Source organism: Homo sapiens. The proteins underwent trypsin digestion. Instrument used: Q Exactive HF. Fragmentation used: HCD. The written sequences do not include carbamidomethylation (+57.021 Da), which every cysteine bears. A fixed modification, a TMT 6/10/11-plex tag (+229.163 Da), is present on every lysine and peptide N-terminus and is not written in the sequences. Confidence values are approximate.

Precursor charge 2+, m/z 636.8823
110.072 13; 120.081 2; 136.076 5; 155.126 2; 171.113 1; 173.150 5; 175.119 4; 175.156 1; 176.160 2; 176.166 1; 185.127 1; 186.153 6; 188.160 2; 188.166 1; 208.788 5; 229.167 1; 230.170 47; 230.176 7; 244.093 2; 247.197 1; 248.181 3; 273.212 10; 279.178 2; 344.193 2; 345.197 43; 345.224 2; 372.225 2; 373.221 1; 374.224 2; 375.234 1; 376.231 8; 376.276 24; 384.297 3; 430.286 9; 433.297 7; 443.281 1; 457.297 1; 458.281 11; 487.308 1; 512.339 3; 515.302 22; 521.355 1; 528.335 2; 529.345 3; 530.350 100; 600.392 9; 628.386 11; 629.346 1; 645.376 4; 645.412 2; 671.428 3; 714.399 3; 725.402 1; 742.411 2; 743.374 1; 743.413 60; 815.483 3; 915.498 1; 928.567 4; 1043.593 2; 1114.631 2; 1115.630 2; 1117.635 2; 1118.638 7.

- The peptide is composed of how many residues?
  Residue count: 8.

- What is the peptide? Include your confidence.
  1. DLGLDPGK: firm, 99%

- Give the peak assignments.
  376.276 y1
433.297 y2
530.350 y3
645.376 y4
815.483 y6
928.567 y7
345.197 b1
458.281 b2
515.302 b3
628.386 b4
743.413 b5
512.339 y3-H2O
725.402 b5-H2O
430.286 a2
487.308 a3
600.392 a4
171.113 LG internal
230.170 cleaved tag

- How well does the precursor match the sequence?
  The calculated m/z comes out at 636.8818, for an error of +0.7 ppm.

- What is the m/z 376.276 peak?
  You are looking at y1 at m/z 376.276, which corresponds to the last residue (K), charge 1+.

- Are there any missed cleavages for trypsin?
  None were missed.

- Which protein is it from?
  DNA mismatch repair protein Msh2 (MSH2, P43246), residues 502 to 509.